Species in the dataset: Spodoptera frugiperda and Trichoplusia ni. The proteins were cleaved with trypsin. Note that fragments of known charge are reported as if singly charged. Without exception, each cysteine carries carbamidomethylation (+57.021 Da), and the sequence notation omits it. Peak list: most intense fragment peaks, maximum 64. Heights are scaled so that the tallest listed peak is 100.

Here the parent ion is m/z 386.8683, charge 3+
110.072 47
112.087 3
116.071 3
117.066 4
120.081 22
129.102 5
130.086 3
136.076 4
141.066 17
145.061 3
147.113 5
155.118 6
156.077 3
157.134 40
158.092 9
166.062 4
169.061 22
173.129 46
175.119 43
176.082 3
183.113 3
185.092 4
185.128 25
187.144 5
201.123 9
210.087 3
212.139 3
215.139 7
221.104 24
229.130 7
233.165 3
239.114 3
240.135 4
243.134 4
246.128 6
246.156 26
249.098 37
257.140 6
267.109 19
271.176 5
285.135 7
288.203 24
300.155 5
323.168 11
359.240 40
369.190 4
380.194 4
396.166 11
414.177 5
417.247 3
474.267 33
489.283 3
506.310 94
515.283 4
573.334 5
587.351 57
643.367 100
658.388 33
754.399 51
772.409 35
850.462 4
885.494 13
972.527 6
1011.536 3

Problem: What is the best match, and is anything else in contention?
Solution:
1. EGSLEHFLAR (99%)

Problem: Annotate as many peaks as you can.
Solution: 175.119 is y_1 +R; 246.156 is y_2 +A; 359.240 is y_3 +L; 506.310 is y_4 +F; 643.367 is y_5 +H; 772.409 is y_6 +E; 885.494 is y_7 +L; 972.527 is y_8 +S; 515.283 is y_9++ +G; 158.092 is y_1-NH3; 229.130 is y_2-NH3; 489.283 is y_4-NH3; 754.399 is y_6-H2O; 1011.536 is y_9-H2O; 169.061 is b_2-H2O; 117.066 is internal-GS-CO; 145.061 is internal-GS; 157.134 is internal-LA-CO; 173.129 is internal-SL-CO; 183.113 is internal-SL-H2O; 185.128 is internal-LA; 201.123 is internal-SL; 215.139 is internal-LE-CO; 239.114 is internal-EH-CO; 243.134 is internal-LE; 249.098 is internal-EH-H2O; 257.140 is internal-HF-CO; 267.109 is internal-EH; 285.135 is internal-HF; 380.194 is internal-LEH; 396.166 is internal-EHF-H2O; 414.177 is internal-EHF; 110.072 is immonium H; 112.087 is immonium R-NH3; 120.081 is immonium F

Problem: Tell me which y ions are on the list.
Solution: y1, y2, y3, y4, y5, y6, y7, y8 and y9.

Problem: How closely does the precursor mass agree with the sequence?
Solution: The calculated m/z equals 386.8683; accordingly, the error equals +0.1 ppm.

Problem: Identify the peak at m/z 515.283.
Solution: Identity of m/z 515.283: y_9++ - the last 9 residues (GSLEHFLAR), charge 2+.

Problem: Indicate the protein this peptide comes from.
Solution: Calcium-transporting ATPase (LOC118272463, A0A9R0DME5, Spodoptera frugiperda), residues 182 to 191; it is shared, with other genes numbering 2.